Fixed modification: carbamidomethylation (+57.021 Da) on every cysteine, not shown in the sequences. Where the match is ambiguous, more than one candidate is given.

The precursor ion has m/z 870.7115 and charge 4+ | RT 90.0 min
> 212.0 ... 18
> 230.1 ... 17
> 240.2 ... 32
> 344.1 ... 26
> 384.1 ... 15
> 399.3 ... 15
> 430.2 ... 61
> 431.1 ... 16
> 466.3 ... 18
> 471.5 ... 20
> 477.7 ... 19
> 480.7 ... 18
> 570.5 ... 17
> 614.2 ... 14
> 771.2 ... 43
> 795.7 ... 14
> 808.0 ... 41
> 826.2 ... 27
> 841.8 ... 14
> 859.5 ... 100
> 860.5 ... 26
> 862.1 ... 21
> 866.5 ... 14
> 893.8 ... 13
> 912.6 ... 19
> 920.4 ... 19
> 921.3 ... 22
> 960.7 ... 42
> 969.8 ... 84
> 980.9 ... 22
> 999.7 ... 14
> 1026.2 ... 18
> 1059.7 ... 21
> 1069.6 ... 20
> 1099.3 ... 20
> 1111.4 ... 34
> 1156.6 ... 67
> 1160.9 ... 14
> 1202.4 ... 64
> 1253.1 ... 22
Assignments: 430.2 y8^2+, 570.5 b11^2+, 808.0 b23^3+, 859.5 y8, 860.5 y8 13C, 866.5 prec-18^4+, 920.4 b17^2+, 960.7 y9, 969.8 b18^2+, 1059.7 y10, 1111.4 b21^2+, 1160.9 y11 or b22^2+, 1202.4 b23-18^2+
Hits: {"LTFVNGHLVASLSDLDRVPEGVTVTPLNEAMGK": 0.90}
Monoisotopic mass: 3478.8130 Da | Precursor error: +1.1 ppm | Cleavages seen: 7 of 32 | Neutral mass: 3478.817 Da | Stretches of unproven order: L1-S11, L12-R17, P19-G21, V22-T23, P26-K33

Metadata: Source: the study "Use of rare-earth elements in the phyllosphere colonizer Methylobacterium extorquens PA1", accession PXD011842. Sample: Methylorubrum extorquens PA1. Conditions of this sample: strain: PA1; material: bacterial cells. Protein cleavage by trypsin. For these measurements the instrument was Orbitrap Fusion and fragmentation was done by HCD. Low-resolution MS/MS; allow 0.5 m/z on fragment masses.